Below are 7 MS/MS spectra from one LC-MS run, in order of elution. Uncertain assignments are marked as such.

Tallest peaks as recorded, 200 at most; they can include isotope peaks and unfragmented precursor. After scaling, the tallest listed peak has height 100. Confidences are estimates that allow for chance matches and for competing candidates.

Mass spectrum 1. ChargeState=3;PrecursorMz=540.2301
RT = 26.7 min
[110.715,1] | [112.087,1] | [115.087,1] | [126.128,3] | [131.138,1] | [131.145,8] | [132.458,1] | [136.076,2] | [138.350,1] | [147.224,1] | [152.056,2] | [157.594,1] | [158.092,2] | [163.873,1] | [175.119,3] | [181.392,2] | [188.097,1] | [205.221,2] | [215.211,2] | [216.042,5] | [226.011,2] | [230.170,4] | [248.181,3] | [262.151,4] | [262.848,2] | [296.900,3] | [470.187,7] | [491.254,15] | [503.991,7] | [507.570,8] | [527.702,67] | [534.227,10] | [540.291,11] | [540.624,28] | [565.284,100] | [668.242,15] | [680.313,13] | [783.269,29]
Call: (tmt)-GYDDRDYY(ph)SR (confidence 70%); or (tmt)-GYDDRDY(ph)YSR (confidence 30%)
These differ only in where the modification sits.
Observed mass: 1617.668 Da
Fragment annotation for the first candidate:
565.284,b(3)
527.702,y(7)^2+
783.269,y(5)
668.242,y(4)
680.313,b(4)
534.227,p-H2O^3+
507.570,p-H3PO4^3+
131.145,tag reporter
470.187,y(6)^2+
216.042,imm Y(ph)
230.170,intact tag
262.151,y(2)
175.119,y(1)
126.128,tag reporter
158.092,y(1)-NH3
136.076,imm Y
131.138,tag reporter
112.087,imm R-NH3

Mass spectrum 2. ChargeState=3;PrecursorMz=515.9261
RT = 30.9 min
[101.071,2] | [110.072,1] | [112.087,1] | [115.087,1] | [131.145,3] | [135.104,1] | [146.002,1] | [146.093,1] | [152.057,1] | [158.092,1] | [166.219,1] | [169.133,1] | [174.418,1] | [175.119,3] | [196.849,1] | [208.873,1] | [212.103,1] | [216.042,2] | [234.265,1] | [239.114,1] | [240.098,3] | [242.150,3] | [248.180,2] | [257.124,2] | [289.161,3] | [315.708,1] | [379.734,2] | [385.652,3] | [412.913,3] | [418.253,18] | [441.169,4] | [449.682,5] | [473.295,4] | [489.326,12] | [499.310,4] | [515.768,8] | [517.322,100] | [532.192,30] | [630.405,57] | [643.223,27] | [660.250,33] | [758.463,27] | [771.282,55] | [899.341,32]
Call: (tmt)-STVLQQQY(ph)NR (confidence 99%)
PTMs: a TMT 6/10/11-plex tag on the N-terminus and phosphorylation on Y8
Formula: C60[13C]4H106N18[15N]O23P
Explained intensity: 69%
Backbone bonds with an ion: 7 of 9
Observed mass: 1544.756 Da
Fragment annotation:
630.405,b(4)
771.282,y(5)-NH3
660.250,y(4)
899.341,y(6)-NH3
532.192,y(3)
758.463,b(5)
643.223,y(4)-NH3
418.253,b(2)
489.326,a(3)
499.310,b(3)-H2O
131.145,tag reporter
175.119,y(1)
289.161,y(2)
242.150,internal LQ
216.042,imm Y(ph)
101.071,imm Q
257.124,internal QQ
112.087,imm R-NH3
158.092,y(1)-NH3

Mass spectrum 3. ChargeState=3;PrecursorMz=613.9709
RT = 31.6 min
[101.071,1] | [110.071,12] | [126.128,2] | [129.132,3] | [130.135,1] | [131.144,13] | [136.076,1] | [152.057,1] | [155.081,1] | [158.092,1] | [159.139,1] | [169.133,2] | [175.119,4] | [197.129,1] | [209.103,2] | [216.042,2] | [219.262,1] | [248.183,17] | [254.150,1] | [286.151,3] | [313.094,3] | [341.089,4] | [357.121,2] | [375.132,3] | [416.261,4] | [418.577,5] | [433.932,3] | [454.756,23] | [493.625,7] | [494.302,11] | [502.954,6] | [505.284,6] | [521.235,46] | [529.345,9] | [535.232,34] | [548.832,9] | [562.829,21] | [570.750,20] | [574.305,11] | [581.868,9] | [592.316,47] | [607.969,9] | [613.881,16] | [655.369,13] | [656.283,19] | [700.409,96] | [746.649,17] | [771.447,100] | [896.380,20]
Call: (tmt)-STSSPY(ph)HAGNLLQR (confidence 98%)
PTMs: a TMT 6/10/11-plex tag on the N-terminus and phosphorylation on Y6
Formula: C73[13C]4H124N22[15N]O27P
Explained intensity: 67%
Backbone bonds with an ion: 8 of 13
Observed mass: 1838.891 Da
Fragment annotation:
771.447,y(7)
700.409,y(6)
592.316,b(4)
535.232,b(7)^2+
454.756,y(8)^2+
570.750,b(8)^2+
656.283,b(10)^2+
131.144,tag reporter
110.071,imm H
574.305,b(4)-H2O
607.969,p-H2O^3+
529.345,y(4)
505.284,b(3)
175.119,y(1)
416.261,y(3)
341.089,internal PY(ph)
286.151,y(2)-NH3
313.094,internal PY(ph)-CO
129.132,tag reporter
216.042,imm Y(ph)
126.128,tag reporter
209.103,internal HA
101.071,imm Q
130.135,tag reporter
136.076,imm Y
158.092,y(1)-NH3

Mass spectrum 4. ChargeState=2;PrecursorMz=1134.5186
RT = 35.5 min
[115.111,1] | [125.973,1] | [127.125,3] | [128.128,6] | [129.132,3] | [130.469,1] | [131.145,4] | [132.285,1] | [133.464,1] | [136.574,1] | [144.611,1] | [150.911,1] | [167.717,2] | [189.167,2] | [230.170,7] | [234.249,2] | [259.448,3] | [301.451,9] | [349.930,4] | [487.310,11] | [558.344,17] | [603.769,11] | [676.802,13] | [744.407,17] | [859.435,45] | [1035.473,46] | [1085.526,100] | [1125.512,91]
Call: (tmt)-TGVAGEDMQDNSGTY(ph)GK(tmt) (confidence 85%)
PTMs: a TMT 6/10/11-plex tag on the N-terminus, phosphorylation on Y15 and a TMT 6/10/11-plex tag on K17
Formula: C85[13C]8H149N22[15N]2O37PS
Explained intensity: 86%
Backbone bonds with an ion: 5 of 16
Observed mass: 2267.023 Da
Fragment annotation:
1085.526,p-H3PO4^2+
1125.512,p-H2O^2+
1035.473,y(7)
859.435,b(7)
558.344,b(4)
744.407,b(6)
487.310,b(3)
230.170,intact tag
128.128,tag reporter
131.145,tag reporter
127.125,tag reporter
129.132,tag reporter

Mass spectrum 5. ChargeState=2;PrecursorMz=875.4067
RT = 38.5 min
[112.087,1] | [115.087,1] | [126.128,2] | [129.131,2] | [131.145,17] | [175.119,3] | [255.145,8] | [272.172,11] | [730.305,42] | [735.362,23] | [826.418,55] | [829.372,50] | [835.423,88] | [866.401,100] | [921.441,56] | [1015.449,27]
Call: (tmt)-Y(ph)QEVWTSSTSPR (confidence 90%)
PTMs: a TMT 6/10/11-plex tag on the N-terminus and phosphorylation on Y1
Formula: C71[13C]4H114N18[15N]O27P
Explained intensity: 82%
Backbone bonds with an ion: 5 of 11
Observed mass: 1748.799 Da
Fragment annotation:
866.401,p-H2O^2+
921.441,y(8)
826.418,p-H3PO4^2+
829.372,b(4)
730.305,b(3)
1015.449,b(5)
735.362,y(7)
131.145,tag reporter
272.172,y(2)
255.145,y(2)-NH3
175.119,y(1)
126.128,tag reporter
129.131,tag reporter
112.087,imm R-NH3

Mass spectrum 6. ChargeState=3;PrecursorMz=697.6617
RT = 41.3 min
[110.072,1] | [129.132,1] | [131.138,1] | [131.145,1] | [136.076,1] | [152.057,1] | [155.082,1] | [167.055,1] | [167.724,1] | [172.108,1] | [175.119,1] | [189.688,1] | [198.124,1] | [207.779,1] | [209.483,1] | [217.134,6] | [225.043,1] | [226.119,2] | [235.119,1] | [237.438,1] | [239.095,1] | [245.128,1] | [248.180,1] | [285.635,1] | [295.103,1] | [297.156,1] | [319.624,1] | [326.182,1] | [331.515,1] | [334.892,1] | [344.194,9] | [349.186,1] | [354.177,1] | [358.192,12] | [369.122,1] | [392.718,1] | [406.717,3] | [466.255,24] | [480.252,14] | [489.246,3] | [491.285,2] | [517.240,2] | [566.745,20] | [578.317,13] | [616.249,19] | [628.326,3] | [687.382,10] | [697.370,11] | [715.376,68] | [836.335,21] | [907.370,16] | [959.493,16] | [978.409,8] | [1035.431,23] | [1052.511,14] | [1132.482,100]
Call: (tmt)-FNSHPFPGAAGYPTY(ph)R (confidence 98%)
PTMs: a TMT 6/10/11-plex tag on the N-terminus and phosphorylation on Y15
Formula: C92[13C]4H133N23[15N]O27P
Explained intensity: 84%
Backbone bonds with an ion: 11 of 15
Observed mass: 2089.963 Da
Fragment annotation:
1132.482,y(10)
715.376,b(4)
1035.431,y(9)
836.335,y(6)
566.745,y(10)^2+
616.249,y(4)
959.493,b(6)
907.370,y(7)
480.252,b(6)^2+
578.317,b(3)
358.192,b(4)^2+
687.382,a(4)
978.409,y(8)
217.134,internal PF-CO
628.326,b(10)^2+
406.717,b(5)^2+
491.285,b(2)
517.240,internal PGAAGY
226.119,internal PGA
349.186,b(4)-H2O^2+
354.177,internal PGAAG
110.072,imm H
245.128,internal PF
297.156,internal PGAA
131.145,tag reporter
175.119,y(1)
155.082,internal PG
235.119,internal HP
129.132,tag reporter
131.138,tag reporter
136.076,imm Y

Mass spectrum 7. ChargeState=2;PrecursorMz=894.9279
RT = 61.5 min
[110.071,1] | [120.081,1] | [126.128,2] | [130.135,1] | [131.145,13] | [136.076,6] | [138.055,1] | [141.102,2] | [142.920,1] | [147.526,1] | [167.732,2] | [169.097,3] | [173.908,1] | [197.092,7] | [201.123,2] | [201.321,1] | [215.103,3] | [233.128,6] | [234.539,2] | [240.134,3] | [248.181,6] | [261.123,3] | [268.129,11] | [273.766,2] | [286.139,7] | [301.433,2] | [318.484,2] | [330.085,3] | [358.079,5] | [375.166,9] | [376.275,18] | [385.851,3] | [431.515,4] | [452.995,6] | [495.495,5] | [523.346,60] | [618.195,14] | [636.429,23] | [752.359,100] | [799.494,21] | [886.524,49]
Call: (ac)-ATAPY(ph)NYSYIFK(tmt) (confidence 75%); or (ac)-ATAPYNY(ph)SYIFK(tmt) (confidence 20%)
These differ only in where the modification sits.
Observed mass: 1787.841 Da
Fragment annotation for the first candidate:
752.359,y(9)^2+
523.346,y(2)
886.524,y(5)
636.429,y(3)
799.494,y(4)
376.275,y(1)
618.195,internal PY(ph)NY
131.145,tag reporter
268.129,b(3)-H2O
197.092,b(2)-H2O
286.139,b(3)
136.076,imm Y
358.079,internal Y(ph)N
215.103,b(2)
330.085,internal Y(ph)N-CO
169.097,internal AP
126.128,tag reporter
141.102,internal AP-CO
130.135,tag reporter
120.081,imm F

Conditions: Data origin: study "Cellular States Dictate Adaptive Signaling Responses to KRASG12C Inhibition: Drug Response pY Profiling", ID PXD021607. Source organism: Homo sapiens. The study asks how KRAS G12C mutant lung cancer cell lines adapt their signaling after short-term treatment with the covalent KRAS G12C inhibitor ARS-1620. Phosphotyrosine peptides from untreated and treated cell lines were enriched, TMT-multiplexed and profiled to compare signaling between epithelial and mesenchymal subtypes. Experimental condition: material: KRAS G12C lung cancer cell lines; genotype: KRAS G12C; extract: phosphotyrosine peptide enrichment (anti-pY-1000 and IMAC). The enzyme used for digestion was trypsin. Acquired on Q Exactive.